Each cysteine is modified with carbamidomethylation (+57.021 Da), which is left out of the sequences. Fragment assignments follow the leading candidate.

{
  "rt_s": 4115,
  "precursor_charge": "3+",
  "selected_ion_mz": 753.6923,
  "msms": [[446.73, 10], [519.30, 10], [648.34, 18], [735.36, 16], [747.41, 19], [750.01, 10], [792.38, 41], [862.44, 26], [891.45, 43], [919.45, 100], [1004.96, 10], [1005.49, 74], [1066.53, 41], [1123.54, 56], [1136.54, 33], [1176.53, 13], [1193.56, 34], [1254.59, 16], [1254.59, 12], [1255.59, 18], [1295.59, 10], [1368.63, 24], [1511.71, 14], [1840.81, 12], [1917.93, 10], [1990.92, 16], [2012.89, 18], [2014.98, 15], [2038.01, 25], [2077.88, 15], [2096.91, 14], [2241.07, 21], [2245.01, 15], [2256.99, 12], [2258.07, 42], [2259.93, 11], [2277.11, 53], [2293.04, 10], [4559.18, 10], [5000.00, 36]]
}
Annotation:
y4 519.30
y5 648.34
b7 735.36
y6 747.41
b8 792.38
y7 862.44
b9 891.45
y8 919.45
y19++ 1004.96
b10 1005.49
y9 1066.53
y10 1123.54
b11 1136.54
b12-NH3 1176.53
b12 1193.56
y11 1254.59
y11 iso1 1255.59
y12 1368.63
y19-H2O 1990.92
Best candidate: IHPMAGQGVNMGFGDVECLVK
Certainty: near certain
Molecular formula: C97H155N27O29S3
Calculated monoisotopic mass: 2258.0646 Da
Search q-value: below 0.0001
From protein: FAD-binding domain-containing protein (EDS130_LOCUS12133, A0A813Y1P6)
Stretches of unproven order: I1-H2, P3-Q7, C18-K21

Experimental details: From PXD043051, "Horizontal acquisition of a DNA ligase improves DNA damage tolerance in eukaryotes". The sample comes from Adineta vaga. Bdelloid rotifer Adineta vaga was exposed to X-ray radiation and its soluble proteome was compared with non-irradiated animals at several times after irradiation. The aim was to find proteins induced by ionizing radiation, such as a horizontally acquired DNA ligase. Conditions of this sample: material: whole animal soluble protein extract. The protease here was trypsin. Instrument of acquisition: timsTOF Pro.